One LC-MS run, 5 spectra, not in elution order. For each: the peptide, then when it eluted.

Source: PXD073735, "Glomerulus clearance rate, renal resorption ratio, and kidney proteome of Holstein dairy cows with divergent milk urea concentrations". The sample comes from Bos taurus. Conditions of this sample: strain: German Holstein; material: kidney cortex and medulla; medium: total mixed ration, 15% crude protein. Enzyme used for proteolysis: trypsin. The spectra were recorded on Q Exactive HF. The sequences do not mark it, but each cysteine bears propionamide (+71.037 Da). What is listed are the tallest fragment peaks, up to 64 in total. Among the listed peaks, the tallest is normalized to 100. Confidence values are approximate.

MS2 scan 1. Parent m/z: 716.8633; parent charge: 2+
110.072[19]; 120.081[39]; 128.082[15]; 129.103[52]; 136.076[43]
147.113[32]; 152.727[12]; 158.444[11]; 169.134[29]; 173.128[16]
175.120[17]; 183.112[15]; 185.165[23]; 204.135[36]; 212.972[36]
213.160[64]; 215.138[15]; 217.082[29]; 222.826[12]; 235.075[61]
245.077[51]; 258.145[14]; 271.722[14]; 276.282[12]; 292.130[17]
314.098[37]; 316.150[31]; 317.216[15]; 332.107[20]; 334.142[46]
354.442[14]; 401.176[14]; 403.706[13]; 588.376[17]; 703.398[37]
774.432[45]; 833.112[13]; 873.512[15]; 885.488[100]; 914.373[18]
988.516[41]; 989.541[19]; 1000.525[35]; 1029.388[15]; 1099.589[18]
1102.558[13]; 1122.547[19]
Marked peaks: [(147.113, "y1"), (588.376, "y5"), (703.398, "y6"), (774.432, "y7"), (873.512, "y8"), (988.516, "y9"), (245.077, "b2"), (332.107, "b3"), (129.103, "y1-18"), (258.145, "y2-17"), (314.098, "b3-18"), (914.373, "b9-18"), (217.082, "a2"), (316.150, "int(SLD)")]
Possible sequences:
#1 DESLDVAN(deam)SILQK, 0.95
#2 DESLDVANSILQ(deam)K, 0.05
Too few site-determining ions to place the modification firmly.
Retention time: 59.0 min

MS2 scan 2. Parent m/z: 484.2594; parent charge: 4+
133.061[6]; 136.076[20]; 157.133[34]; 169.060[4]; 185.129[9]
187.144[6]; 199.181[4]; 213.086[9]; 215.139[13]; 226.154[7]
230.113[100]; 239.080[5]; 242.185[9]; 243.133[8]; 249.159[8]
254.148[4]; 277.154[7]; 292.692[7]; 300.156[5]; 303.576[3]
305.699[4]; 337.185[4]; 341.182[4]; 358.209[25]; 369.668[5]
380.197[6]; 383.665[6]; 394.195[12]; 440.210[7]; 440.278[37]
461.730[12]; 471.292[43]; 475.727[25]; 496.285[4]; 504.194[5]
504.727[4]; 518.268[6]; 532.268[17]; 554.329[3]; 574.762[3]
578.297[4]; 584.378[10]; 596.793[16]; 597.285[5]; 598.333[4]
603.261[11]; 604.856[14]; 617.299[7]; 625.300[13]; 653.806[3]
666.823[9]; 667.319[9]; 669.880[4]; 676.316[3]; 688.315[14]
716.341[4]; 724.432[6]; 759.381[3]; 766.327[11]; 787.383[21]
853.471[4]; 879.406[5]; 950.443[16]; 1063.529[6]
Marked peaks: [(133.061, "y1"), (230.113, "y2"), (358.209, "y3"), (471.292, "y4"), (584.378, "y5"), (292.692, "y5^2"), (185.129, "b2"), (688.315, "b6"), (787.383, "b7"), (394.195, "b7^2"), (950.443, "b8"), (475.727, "b8^2"), (1063.529, "b9"), (532.268, "b9^2"), (596.793, "b10^2"), (625.300, "b11^2"), (213.086, "y2-17"), (341.182, "y3-17"), (724.432, "y7-18"), (853.471, "y8-18"), (666.823, "b12-18^2"), (157.133, "a2"), (187.144, "int(TL-28)"), (215.139, "int(TL)"), (226.154, "int(KP)"), (242.185, "int(LK)"), (243.133, "int(LE)"), (249.159, "int(YL-28)"), (277.154, "int(YL)"), (300.156, "int(LEG)"), (504.194, "int(NDHH)"), (136.076, "imm Y"), (667.319, "b12-18^2 13C")]
Possible sequences:
#1 ALNDHHVYLEGTLLKPN, 0.99
Retention time: 52.9 min

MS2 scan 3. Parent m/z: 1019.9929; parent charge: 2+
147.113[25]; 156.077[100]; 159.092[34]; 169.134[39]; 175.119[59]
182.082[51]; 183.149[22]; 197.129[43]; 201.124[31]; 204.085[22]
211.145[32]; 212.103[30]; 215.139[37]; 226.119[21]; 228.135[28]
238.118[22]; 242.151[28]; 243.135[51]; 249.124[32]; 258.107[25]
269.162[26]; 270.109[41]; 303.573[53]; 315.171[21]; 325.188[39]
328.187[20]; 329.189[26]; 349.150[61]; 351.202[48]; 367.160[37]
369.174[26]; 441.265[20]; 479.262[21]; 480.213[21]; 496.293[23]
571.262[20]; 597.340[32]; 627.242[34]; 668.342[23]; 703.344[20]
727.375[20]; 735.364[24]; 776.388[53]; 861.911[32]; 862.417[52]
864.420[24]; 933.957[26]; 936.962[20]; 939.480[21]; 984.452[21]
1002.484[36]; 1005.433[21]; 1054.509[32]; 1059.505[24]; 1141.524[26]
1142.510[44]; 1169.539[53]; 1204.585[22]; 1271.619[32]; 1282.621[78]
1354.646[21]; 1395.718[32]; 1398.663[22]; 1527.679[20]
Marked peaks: [(156.077, "y1"), (269.162, "y2"), (496.293, "y4"), (597.340, "y5"), (939.480, "y9"), (1054.509, "y10"), (1169.539, "y11"), (1282.621, "y12"), (1395.718, "y13"), (933.957, "y17^2"), (270.109, "b3"), (479.262, "y4-17"), (480.213, "b5-17"), (627.242, "b6-17"), (325.188, "int(PLN)")]
Possible sequences:
#1 DGPLNM(ox)ILDDGGDLTNLIH, 0.99
Retention time: 84.0 min

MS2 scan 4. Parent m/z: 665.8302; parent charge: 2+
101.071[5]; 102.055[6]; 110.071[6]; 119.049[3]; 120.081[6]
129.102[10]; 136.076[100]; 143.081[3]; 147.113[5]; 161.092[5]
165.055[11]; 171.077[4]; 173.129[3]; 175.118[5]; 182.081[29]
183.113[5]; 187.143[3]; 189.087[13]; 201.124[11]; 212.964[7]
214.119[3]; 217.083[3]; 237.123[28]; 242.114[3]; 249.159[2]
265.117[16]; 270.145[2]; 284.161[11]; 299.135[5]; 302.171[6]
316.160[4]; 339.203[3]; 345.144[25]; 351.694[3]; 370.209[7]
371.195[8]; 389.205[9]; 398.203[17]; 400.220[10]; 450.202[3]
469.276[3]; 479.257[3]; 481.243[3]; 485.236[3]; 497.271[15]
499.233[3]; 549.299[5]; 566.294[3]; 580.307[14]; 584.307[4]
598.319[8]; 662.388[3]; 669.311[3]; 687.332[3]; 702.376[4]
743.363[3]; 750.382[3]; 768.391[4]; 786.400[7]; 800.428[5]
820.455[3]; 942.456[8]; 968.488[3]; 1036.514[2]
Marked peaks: [(182.081, "y1"), (345.144, "y2"), (942.456, "y9"), (189.087, "b2"), (302.171, "b3"), (389.205, "b4"), (687.332, "b8"), (786.400, "b9"), (171.077, "b2-18"), (284.161, "b3-18"), (371.195, "b4-18"), (768.391, "b9-18"), (161.092, "a2"), (173.129, "int(SL-28)"), (183.113, "int(SL-18)"), (201.124, "int(SL)"), (237.123, "int(TY-28)"), (242.114, "int(SPG)"), (265.117, "int(TY)"), (299.135, "int(PGSG)"), (398.203, "int(PGSGV)"), (497.271, "int(PGSGVV)"), (136.076, "imm Y")]
Possible sequences:
#1 TSLSPGSGVVTYY, 0.99
Retention time: 58.8 min

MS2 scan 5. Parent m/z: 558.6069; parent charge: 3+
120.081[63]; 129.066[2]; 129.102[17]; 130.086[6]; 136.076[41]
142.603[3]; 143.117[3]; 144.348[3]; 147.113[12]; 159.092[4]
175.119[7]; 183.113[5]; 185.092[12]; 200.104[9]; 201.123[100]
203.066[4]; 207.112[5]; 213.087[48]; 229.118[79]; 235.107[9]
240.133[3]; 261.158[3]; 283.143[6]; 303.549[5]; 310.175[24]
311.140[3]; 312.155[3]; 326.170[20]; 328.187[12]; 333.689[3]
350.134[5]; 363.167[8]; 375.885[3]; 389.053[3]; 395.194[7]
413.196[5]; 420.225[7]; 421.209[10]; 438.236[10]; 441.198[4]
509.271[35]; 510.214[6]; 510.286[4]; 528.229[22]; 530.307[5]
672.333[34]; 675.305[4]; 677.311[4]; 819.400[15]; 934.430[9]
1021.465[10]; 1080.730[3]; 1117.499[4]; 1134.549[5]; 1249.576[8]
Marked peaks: [(147.113, "y1"), (310.175, "y2"), (438.236, "y3"), (509.271, "y4"), (672.333, "y5"), (819.400, "y6"), (934.430, "y7"), (1021.465, "y8"), (1134.549, "y9"), (1249.576, "y10"), (229.118, "b2"), (328.187, "b3"), (129.102, "y1-18"), (130.086, "y1-17"), (420.225, "y3-18"), (421.209, "y3-17"), (201.123, "a2"), (185.092, "int(PD-28)"), (200.104, "int(AQ)"), (203.066, "int(SN(deam))"), (207.112, "int(YA-28)"), (213.087, "int(PD)"), (235.107, "int(YA)"), (283.143, "int(FY-28)"), (311.140, "int(FY)"), (312.155, "int(VPD)"), (326.170, "int(PDL)"), (350.134, "int(SN(deam)F)"), (363.167, "int(YAQ)"), (528.229, "int(PDLSN(deam))"), (120.081, "imm F"), (136.076, "imm Y")]
Possible sequences:
#1 DLVPDLSN(deam)FYAQYK, 0.99
Retention time: 81.7 min